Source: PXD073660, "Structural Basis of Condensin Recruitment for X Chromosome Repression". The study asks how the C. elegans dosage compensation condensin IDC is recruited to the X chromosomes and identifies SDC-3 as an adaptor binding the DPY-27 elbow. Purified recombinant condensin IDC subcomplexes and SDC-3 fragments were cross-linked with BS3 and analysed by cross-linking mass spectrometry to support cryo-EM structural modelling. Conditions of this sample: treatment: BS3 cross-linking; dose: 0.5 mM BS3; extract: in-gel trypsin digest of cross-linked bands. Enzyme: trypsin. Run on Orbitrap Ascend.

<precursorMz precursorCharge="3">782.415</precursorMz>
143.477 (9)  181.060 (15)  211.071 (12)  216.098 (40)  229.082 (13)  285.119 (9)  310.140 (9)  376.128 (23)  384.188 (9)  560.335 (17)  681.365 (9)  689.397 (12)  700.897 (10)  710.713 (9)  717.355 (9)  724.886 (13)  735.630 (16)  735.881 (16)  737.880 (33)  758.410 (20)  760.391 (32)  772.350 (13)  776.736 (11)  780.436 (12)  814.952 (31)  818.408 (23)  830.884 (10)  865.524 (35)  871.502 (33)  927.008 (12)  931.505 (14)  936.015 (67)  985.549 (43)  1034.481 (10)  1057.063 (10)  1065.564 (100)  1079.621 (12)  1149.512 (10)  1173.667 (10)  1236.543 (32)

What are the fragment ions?
b2	216.098
b3	376.128
y6	689.397
y12++	700.897
y18+++	710.713
y13++	758.410
parent-NH3+++	776.736
y14++	814.952
y15++	871.502
y16-H2O++	927.008
y16++	936.015
y17++	985.549
y18++	1065.564
y10	1173.667

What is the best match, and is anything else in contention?
SQC[Carbamidomethyl]VELIDNINKIESEGLRK
Match confidence: probable